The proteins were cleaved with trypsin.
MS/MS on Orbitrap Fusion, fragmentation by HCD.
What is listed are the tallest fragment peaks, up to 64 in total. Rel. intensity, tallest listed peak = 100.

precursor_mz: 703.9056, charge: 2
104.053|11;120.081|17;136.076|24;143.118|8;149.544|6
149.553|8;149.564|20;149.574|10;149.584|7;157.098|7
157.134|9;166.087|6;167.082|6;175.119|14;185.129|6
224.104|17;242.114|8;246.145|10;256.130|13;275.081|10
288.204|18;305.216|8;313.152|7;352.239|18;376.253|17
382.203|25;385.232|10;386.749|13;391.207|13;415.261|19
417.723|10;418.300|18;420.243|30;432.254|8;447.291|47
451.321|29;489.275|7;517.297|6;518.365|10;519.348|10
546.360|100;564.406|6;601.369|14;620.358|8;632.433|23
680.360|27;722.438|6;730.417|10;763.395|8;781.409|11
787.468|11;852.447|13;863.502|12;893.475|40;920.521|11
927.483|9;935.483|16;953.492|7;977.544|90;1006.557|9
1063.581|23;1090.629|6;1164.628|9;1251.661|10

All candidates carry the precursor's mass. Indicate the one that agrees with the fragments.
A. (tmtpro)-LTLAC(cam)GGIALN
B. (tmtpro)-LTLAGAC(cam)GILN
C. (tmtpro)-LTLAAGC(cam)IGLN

A

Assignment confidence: 0.99
What each peak is: 246.145 is y2 +LN, 418.300 is b1 +(tmtpro)-L, 519.348 is b2 +T, 632.433 is b3 +L, 863.502 is b5 +AC(cam), 920.521 is b6 +G, 977.544 is b7 +G, 1090.629 is b8 +I, 305.216 is whole tag